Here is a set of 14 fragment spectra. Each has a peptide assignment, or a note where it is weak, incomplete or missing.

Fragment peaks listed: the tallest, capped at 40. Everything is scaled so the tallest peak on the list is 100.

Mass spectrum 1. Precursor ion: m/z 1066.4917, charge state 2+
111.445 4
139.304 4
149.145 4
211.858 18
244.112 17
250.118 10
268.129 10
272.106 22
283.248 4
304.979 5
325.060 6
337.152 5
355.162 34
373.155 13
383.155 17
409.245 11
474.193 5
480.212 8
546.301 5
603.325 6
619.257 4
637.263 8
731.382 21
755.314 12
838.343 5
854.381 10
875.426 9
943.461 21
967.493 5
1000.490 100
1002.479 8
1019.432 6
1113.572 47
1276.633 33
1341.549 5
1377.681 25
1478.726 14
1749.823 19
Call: VD[-18.0106]GEPC[+71.0371]TTYIGPDGAGHYVK
P(correct): 25%
Not ruled out: VDGE[-18.0106]PC[+71.0371]TTYIGPDGAGHYVK (15%); other (60%)
Too few site-determining ions to place the modification firmly.
Fragment assignments (first sequence): int. PC[+71.0371]-CO at 244.112 | int. PC[+71.0371] at 272.106 | a4 at 355.162 | int. PC[+71.0371]T at 373.155 | b4 at 383.155 | y3 at 409.245 | b5 at 480.212 | y4 at 546.301 | y5 at 603.325 | int. PC[+71.0371]TTY at 637.263 | y7 at 731.382 | b7 at 755.314 | b8-H2O at 838.343 | y16 2+ at 875.426 | y9 at 943.461 | y10 at 1000.490 | y11 at 1113.572 | y12 at 1276.633 | y13 at 1377.681 | y14 at 1478.726 | y16 at 1749.823

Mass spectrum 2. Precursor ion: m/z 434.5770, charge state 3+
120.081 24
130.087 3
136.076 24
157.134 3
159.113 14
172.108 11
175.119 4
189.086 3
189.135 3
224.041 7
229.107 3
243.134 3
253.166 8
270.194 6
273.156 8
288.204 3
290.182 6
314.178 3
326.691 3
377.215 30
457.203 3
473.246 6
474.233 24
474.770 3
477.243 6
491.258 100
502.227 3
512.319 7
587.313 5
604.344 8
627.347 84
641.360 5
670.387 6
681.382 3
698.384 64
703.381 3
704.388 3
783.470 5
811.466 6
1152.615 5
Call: LRIEDALNSTR(me)
P(correct): 90%
Molecular formula: C54H96N18O19
Calculated monoisotopic mass: 1300.7099 Da
Fragment assignments: y1-NH3 at 172.108 | int. ST at 189.086 | y1 at 189.135 | int. IE at 243.134 | b2-NH3 at 253.166 | b2 at 270.194 | y2-NH3 at 273.156 | y2 at 290.182 | b5 2+ at 314.178 | y3 at 377.215 | y4-H2O at 473.246 | y4-NH3 at 474.233 | y4 at 491.258 | b4 at 512.319 | y5-NH3 at 587.313 | y5 at 604.344 | b5 at 627.347 | a6 at 670.387 | b6 at 698.384 | a7 at 783.470 | b7 at 811.466

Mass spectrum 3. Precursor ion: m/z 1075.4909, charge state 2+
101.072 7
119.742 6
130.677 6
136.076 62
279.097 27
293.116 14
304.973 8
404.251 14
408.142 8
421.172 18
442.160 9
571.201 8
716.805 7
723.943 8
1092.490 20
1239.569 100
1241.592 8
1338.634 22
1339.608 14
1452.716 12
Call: unidentified

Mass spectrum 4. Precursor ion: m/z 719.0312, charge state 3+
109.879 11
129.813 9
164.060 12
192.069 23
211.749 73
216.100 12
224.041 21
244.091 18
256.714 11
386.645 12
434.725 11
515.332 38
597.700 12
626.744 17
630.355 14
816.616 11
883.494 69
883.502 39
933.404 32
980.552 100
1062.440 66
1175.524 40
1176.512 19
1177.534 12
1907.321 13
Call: VFNREDGDELPPGVN(deam)QLVR
P(correct): 85%
Not ruled out: other (15%)
Molecular formula: C93H147N27O32
Calculated monoisotopic mass: 2154.0705 Da
Fragment assignments: int. N(deam)Q-CO at 216.100 | int. N(deam)Q at 244.091 | y4 at 515.332 | y5 at 630.355 | y8 at 883.502 | b8 at 933.404 | y9 at 980.552 | b9 at 1062.440 | b10 at 1175.524

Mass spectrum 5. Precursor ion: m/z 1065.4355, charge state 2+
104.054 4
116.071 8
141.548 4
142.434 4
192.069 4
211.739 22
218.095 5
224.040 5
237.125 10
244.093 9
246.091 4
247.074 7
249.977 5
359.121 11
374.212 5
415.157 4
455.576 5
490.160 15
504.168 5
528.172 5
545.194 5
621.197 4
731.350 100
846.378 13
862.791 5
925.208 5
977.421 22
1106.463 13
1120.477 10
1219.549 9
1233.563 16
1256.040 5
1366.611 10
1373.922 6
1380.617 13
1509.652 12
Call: MDENMEFLE(me)MDPEMAQR
P(correct): 55%
Not ruled out: MDENME(me)FLEMDPEMAQR (30%); other (15%)
Too few site-determining ions to place the modification firmly.
Fragment assignments (first sequence): imm M at 104.054 | int. NM-CO at 218.095 | int. EN at 244.093 | int. NM at 246.091 | b2 at 247.074 | int. DEN at 359.121 | y3 at 374.212 | b4 at 490.160 | b5 at 621.197 | y6 at 731.350 | y7 at 846.378 | y8 at 977.421 | y9 at 1120.477 | y10 at 1233.563 | y11 at 1380.617 | y12 at 1509.652

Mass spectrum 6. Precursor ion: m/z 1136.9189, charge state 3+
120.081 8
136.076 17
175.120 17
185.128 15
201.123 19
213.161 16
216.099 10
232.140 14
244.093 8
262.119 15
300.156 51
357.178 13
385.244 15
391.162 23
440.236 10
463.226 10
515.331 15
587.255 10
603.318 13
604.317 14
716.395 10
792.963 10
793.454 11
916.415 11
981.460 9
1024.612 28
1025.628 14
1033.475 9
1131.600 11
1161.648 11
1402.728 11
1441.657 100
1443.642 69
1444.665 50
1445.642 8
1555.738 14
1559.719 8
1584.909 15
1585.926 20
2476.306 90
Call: GASC[+71.0371]TITNIGSAGGQWFTPVINHPEVAILGIGR isolated at M+1
P(correct): 30%
Not ruled out: GASC[+71.0371]TITN[+0.9840]IGSAGGQWFTPVINHPEVAILGIGR (10%); GASC[+71.0371]TITNIGSAGGQWFTPVIN[+0.9840]HPEVAILGIGR (10%); GASC[+71.0371]TITNIGSAGGQ[+0.9840]WFTPVINHPEVAILGIGR (10%); other (40%)
Fragment assignments (first sequence): imm F at 120.081 | y1 at 175.120 | b3 at 216.099 | y2 at 232.140 | int. EVA at 300.156 | int. HPEV at 463.226 | y5 at 515.331 | y15 2+ at 792.963 | y10 at 1024.612 | y27 2+ at 1402.728 | y15 at 1584.909 | y15 M+1 at 1585.926 | y24 at 2476.306

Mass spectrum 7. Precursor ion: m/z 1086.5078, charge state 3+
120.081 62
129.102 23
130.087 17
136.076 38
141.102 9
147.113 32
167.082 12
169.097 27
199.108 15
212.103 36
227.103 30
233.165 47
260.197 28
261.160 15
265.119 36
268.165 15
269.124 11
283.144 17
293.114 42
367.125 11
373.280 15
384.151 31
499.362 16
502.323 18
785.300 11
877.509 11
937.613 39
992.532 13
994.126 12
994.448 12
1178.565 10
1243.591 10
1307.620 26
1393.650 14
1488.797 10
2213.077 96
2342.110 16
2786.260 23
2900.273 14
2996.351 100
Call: IFPNGDEEE(me)PNEEGLRFYDDLFDELLK
P(correct): 55%
Not ruled out: IFPNGDEE(me)EPNEEGLRFYDDLFDELLK (15%); IFPNGDE(me)EEPNEEGLRFYDDLFDELLK (15%); other (15%)
Too few site-determining ions to place the modification firmly.
Fragment assignments (first sequence): imm F at 120.081 | y1-H2O at 129.102 | y1-NH3 at 130.087 | imm Y at 136.076 | y1 at 147.113 | int. PN at 212.103 | a2 at 233.165 | y2 at 260.197 | b2 at 261.160 | int. PNG at 269.124 | y3 at 373.280 | int. PNGD at 384.151 | y4 at 502.323 | y7 at 877.509 | y8 at 992.532 | b17 2+ at 994.448 | y19 2+ at 1178.565 | y21 2+ at 1307.620 | y23 2+ at 1393.650 | y18 at 2213.077 | y23 at 2786.260 | y24 at 2900.273

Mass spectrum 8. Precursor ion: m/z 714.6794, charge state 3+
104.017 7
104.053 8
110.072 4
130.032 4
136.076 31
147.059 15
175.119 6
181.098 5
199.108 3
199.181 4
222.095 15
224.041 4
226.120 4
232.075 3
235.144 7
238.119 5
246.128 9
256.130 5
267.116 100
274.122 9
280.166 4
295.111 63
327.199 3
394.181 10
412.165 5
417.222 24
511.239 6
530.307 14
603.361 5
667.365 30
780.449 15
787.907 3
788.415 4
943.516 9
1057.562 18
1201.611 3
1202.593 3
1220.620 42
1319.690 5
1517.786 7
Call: MYVC[+71.0371]GPTVYNYIHIGNAR
P(correct): 90%
Fragment assignments: imm M at 104.053 | imm H at 110.072 | imm Y at 136.076 | y1 at 175.119 | int. PT-H2O at 181.098 | int. PT at 199.108 | int. C[+71.0371]G at 232.075 | int. GPT-H2O at 238.119 | int. VC[+71.0371]-CO at 246.128 | int. GPT at 256.130 | a2 at 267.116 | int. VC[+71.0371] at 274.122 | b2 at 295.111 | b3 at 394.181 | y4 at 417.222 | y5 at 530.307 | y6 at 667.365 | y7 at 780.449 | y14 2+ at 787.907 | y14 2+ M+1 at 788.415 | y8 at 943.516 | y9 at 1057.562 | y10 at 1220.620 | y11 at 1319.690 | y13 at 1517.786

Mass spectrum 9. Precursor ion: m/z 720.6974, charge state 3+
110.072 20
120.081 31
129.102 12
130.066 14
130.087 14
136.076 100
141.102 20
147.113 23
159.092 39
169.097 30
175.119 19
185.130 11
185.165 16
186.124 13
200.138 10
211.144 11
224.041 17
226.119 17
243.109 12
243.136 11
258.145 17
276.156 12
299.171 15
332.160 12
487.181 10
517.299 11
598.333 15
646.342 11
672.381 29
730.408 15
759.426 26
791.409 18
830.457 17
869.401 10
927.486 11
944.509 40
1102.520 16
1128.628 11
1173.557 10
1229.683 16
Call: no confident match

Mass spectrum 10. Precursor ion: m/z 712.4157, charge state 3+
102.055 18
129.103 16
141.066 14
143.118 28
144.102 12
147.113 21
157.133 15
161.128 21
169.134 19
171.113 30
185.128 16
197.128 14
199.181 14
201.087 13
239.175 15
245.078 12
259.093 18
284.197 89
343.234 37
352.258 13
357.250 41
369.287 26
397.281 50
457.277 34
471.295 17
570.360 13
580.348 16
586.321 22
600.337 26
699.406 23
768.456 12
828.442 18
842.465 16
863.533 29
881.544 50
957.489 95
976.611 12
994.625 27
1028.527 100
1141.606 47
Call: no confident match

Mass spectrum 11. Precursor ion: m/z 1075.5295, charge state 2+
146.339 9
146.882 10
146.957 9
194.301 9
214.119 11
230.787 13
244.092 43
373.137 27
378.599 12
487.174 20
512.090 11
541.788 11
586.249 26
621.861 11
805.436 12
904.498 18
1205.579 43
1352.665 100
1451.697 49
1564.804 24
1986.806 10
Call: no confident match

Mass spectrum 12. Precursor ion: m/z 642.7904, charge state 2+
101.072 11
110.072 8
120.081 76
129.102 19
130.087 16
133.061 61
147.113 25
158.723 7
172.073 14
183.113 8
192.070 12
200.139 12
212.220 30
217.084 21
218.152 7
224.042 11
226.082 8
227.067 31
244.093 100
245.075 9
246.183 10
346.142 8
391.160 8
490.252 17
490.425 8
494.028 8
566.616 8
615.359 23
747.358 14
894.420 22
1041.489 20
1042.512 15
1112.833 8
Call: DQFFEQN(deam)EVK
P(correct): 95%
Molecular formula: C57H81N13O21
Calculated monoisotopic mass: 1283.5670 Da
Fragment assignments: imm Q at 101.072 | imm F at 120.081 | y1-H2O at 129.102 | y1-NH3 at 130.087 | y1 at 147.113 | int. N(deam)E-CO at 217.084 | b2-H2O at 226.082 | b2-NH3 at 227.067 | b2 at 244.093 | int. N(deam)E at 245.075 | y2 at 246.183 | b3 at 391.160 | y4 at 490.252 | y6 at 747.358 | y7 at 894.420 | y8 at 1041.489

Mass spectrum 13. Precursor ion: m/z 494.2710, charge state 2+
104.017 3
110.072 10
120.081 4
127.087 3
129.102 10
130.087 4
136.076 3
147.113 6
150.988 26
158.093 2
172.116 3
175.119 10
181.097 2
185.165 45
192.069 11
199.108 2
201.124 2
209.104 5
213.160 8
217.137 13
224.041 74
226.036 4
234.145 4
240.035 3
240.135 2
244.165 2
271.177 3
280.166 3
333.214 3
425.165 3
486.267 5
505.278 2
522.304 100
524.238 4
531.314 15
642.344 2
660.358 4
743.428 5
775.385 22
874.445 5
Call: LVN(deam)EPTVSK
P(correct): 99%
Molecular formula: C43H74N10O16
Calculated monoisotopic mass: 986.5284 Da
Fragment assignments: y1-H2O at 129.102 | y1-NH3 at 130.087 | y1 at 147.113 | a2 at 185.165 | b2 at 213.160 | y2 at 234.145 | y3 at 333.214 | y5 at 531.314 | y6-H2O at 642.344 | y6 at 660.358 | y7 at 775.385

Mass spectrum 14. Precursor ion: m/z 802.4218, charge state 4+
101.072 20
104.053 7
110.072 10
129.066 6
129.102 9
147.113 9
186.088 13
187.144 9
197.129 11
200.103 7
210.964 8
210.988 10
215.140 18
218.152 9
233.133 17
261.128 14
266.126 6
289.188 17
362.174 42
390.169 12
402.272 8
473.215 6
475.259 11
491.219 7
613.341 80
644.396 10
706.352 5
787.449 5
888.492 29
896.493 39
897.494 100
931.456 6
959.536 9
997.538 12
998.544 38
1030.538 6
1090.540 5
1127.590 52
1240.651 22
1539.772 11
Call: RYALPNSEVMIHQPLGGAQGQATE(me)IEIAAK
P(correct): 35%
Not ruled out: other (65%)
Fragment assignments: imm Q at 101.072 | imm M at 104.053 | imm H at 110.072 | y1-H2O at 129.102 | y1 at 147.113 | int. GGA at 186.088 | y2 at 218.152 | y3 at 289.188 | y4 at 402.272 | y6 at 644.396 | b12 2+ at 706.352 | y7 at 787.449 | y8 at 888.492 | b8 at 931.456 | y9 at 959.536 | b9 at 1030.538 | y11-NH3 at 1127.590 | b13 at 1539.772

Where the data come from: Organism(s): Bacillus subtilis subsp. subtilis str. 168. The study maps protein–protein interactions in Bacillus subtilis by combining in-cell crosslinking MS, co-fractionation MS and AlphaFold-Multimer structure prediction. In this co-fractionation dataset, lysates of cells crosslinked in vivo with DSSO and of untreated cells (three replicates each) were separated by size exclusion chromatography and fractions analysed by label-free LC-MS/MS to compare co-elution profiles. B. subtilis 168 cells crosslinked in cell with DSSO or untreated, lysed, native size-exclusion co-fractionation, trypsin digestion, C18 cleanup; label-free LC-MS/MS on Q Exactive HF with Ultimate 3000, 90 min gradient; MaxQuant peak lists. Digestion enzyme: trypsin.